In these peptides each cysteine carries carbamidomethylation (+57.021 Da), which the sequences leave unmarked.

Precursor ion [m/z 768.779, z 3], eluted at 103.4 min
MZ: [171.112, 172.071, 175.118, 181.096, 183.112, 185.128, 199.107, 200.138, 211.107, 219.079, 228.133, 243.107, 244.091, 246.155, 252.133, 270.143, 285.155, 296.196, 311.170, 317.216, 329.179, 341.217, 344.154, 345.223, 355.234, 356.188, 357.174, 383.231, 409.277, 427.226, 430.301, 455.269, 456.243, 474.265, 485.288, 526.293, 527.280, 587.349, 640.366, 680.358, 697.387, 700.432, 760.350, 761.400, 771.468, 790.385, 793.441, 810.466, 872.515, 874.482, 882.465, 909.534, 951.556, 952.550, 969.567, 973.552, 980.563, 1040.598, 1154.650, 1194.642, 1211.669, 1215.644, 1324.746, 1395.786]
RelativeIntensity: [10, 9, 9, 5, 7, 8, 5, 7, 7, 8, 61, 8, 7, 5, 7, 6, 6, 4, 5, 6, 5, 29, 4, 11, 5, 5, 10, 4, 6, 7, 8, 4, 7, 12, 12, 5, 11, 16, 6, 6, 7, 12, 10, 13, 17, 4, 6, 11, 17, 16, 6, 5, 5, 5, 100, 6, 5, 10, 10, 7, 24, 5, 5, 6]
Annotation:
m/z 969.567: y9+
m/z 228.133: b2+
m/z 341.217: b3+
m/z 1211.669: y12+
m/z 771.468: y7+
m/z 872.515: y8+
m/z 587.349: y5+
m/z 700.432: y6+
m/z 485.288: y9++
m/z 474.265: y4+
m/z 345.223: y3+
m/z 810.466: b8+
m/z 357.174: int LN(+0.98)GA
m/z 171.112: int VA
m/z 1154.650: y11+
m/z 1040.598: y10+
m/z 175.118: y1+
m/z 172.071: int GN
m/z 185.128: int AI
m/z 243.107: int GNA
m/z 211.107: b2-NH3+
m/z 697.387: b7+
m/z 252.133: int APT-H2O
m/z 200.138: a2+
m/z 1194.642: y12-NH3+
m/z 456.243: int NLLN(+0.98)
m/z 244.091: int N(+0.98)GA
m/z 680.358: b7-NH3+
m/z 270.143: int APT
m/z 285.155: int IGN
m/z 973.552: y20-H2O++
m/z 793.441: b8-NH3+
m/z 1395.786: y14+
m/z 952.550: y9-NH3+
m/z 951.556: y9-H2O+
m/z 1324.746: y13+
m/z 356.188: int AIGN
m/z 246.155: y2+
m/z 181.096: int PT-H2O
m/z 909.534: b9+
m/z 355.234: int AIVA
m/z 199.107: int PT
Likeliest peptide: LNLLN(+0.98)GAIVAIGNAPTALLEVAR (strong, 95%)
Modifications: deamidation on N5; Molecular formula: C103H178N28O31; Monoisotopic mass: 2303.3213 Da; Share of listed intensity explained: 78%; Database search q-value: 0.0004; Source protein: Cobalt-precorrin-8X methylmutase (cbiC, A0A0K2GAX8); Observed mass: 2303.315 Da

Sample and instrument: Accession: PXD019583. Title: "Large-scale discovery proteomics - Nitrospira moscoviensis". Sample organism: Nitrospira moscoviensis. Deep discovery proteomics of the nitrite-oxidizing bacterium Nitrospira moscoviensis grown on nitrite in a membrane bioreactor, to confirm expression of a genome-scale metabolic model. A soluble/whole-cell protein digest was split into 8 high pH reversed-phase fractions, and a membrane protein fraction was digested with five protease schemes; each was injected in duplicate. The proteins had been digested by trypsin. Acquisition instrument: Q Exactive.